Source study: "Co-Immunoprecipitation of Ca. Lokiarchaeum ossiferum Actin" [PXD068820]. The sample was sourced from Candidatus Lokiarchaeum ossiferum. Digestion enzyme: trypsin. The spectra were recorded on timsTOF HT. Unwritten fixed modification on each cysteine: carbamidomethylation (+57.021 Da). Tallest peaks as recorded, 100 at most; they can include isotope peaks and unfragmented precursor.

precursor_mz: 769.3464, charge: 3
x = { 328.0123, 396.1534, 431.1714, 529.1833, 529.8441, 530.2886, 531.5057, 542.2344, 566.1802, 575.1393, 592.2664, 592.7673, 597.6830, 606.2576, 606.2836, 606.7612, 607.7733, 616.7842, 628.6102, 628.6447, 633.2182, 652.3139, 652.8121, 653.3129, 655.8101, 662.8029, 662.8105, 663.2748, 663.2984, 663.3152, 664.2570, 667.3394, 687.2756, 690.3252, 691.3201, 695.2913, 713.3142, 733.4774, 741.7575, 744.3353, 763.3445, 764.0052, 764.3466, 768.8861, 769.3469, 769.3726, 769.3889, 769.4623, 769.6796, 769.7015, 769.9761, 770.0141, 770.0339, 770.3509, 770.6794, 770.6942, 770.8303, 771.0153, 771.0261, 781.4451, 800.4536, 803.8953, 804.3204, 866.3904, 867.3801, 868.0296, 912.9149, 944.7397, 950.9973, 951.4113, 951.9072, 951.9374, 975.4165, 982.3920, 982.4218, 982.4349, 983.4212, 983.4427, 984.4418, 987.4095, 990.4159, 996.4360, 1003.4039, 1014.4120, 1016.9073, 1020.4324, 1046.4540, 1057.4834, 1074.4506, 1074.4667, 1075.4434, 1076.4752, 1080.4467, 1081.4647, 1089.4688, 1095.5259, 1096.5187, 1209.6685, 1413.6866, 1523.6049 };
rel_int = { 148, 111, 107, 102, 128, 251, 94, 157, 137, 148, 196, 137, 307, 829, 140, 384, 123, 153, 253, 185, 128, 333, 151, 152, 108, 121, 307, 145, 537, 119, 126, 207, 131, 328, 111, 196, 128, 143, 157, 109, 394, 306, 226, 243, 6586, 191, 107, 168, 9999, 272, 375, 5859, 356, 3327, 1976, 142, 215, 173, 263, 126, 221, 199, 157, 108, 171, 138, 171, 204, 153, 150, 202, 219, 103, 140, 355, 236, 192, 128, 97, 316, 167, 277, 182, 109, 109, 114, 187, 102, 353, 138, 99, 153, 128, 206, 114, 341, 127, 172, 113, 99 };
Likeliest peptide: YFRDEYEAHLYENTCPAK (prob. 0.90)
Mods: only the fixed ones | Calculated monoisotopic mass: 2305.0110 Da | Precursor mass error: +2.8 ppm | Bond coverage: 7 of 17 | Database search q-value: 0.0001 | Protein match: 4Fe-4S ferredoxin-type domain-containing protein (NEF87_001208, A0ABY6HN34) | Protein positions: 562-579 | Taxon: Candidatus Lokiarchaeum
What each peak is: 690.33 y6, 982.43 y8, 1095.53 y9, 616.78 y10^2, 652.31 y11^2, 1003.40 b7, 1074.45 b8, 606.26 b9^2, 662.80 b10^2, 744.34 b11^2, 1080.45 b17^2, 607.77 y10-H2O^2, 987.41 b15-H2O^2, 975.42 a7, 1046.45 a8, 763.34 parent-H2O^3, 769.35 parent^3, 606.76 b9^2 isotope, 652.81 y11^2 isotope, 653.31 y11^2 2nd isotope, 983.44 y8 isotope, 984.44 y8 2nd isotope